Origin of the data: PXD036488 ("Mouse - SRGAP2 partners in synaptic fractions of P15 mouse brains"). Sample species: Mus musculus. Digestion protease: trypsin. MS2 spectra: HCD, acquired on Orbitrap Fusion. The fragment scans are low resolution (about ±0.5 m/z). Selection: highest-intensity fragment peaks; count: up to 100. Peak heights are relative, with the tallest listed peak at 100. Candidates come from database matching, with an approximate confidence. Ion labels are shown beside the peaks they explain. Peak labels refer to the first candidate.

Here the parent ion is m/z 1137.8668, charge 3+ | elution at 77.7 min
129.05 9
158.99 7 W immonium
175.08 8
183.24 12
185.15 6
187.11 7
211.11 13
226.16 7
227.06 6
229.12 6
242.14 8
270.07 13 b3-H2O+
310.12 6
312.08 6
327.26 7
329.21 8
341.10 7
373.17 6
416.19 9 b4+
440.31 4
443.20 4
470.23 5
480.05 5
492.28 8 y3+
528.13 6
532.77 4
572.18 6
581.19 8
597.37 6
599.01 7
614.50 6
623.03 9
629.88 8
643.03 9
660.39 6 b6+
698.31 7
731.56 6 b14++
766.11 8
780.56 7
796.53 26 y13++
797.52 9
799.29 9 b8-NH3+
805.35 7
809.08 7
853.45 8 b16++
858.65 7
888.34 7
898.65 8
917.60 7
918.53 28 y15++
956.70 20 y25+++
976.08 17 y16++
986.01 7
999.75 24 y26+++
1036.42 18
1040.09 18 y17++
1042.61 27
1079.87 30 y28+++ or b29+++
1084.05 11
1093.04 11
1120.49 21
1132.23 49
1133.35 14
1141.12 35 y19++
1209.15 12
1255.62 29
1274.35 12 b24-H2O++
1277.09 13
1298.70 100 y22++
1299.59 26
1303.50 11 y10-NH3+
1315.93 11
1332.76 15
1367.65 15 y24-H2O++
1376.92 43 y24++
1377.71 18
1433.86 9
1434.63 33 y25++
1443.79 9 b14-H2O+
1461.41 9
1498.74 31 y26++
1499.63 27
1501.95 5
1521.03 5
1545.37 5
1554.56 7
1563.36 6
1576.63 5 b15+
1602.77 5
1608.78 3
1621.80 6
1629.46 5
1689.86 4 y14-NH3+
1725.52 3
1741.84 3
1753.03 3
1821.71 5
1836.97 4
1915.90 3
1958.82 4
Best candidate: SSIQEDGVSEVSDKDEDSLASTRELIEMWR, probability 90%
Modified residues: none
Monoisotopic mass: 3410.5784 Da
Share of listed intensity explained: 44%
Bond coverage: 11 of 29
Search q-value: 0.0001
Protein match: tRNA methyltransferase 10 homolog C (Trmt10c, Q3UFY8)
Protein positions: 68-97
Neutral mass: 3410.579 Da
Stretches of unproven order: S1-Q4, G7-V8, S9-V11, S12-D13, S18-E27, M28-R30